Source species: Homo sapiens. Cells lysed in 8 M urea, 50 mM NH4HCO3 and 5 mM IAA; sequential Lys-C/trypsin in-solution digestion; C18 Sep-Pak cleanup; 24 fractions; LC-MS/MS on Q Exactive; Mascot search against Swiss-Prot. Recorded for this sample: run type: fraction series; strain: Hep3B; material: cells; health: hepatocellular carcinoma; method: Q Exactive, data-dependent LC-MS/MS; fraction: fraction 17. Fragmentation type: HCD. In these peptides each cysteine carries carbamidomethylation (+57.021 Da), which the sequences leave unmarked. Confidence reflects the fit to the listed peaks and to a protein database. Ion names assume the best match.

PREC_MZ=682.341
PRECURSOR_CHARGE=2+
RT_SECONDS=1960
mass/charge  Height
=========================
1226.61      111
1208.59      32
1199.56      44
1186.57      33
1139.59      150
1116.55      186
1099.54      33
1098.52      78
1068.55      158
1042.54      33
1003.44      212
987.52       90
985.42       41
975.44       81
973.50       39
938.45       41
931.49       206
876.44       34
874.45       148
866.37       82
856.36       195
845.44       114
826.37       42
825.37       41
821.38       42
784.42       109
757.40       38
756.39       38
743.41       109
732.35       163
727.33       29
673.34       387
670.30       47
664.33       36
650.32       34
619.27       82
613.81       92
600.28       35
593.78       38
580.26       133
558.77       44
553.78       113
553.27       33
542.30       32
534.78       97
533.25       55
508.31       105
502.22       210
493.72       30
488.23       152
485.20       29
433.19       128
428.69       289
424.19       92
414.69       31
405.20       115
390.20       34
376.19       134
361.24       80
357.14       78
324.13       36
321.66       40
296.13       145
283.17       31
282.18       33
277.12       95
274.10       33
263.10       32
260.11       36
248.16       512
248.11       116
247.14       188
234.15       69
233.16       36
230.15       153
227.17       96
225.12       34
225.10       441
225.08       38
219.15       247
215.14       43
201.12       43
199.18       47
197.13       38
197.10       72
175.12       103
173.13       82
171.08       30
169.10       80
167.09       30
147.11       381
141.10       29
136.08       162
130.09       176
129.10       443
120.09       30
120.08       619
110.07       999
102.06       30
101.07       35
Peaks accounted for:
147.11,y1
248.16,y2
361.24,y3
508.31,y4
784.42,y6
931.49,y7
1068.55,y8
534.78,y8^2+
1139.59,y9
1226.61,y10
613.81,y10^2+
225.10,b2
296.13,b3
433.19,b4
580.26,b5
727.33,b6
856.36,b7
428.69,b7^2+
1003.44,b8
502.22,b8^2+
558.77,b9^2+
129.10,y1-H2O
130.09,y1-NH3
230.15,y2-H2O
985.42,b8-H2O
1098.52,b9-H2O
1199.56,b10-H2O
600.28,b10-H2O^2+
197.10,a2
405.20,a4
975.44,a8
673.34,p-H2O^2+
197.13,internal-LT-H2O
215.14,internal-LT
277.12,internal-FE
390.20,internal-EFL
424.19,internal-FFE
102.06,immonium E
110.07,immonium H
120.08,immonium F
Top candidate: HSAHFFEFLTK (prob. 99%)
Mods: none
Formula: C66H90N16O16
Bonds covered: 10 of 10
Order taken from the database: none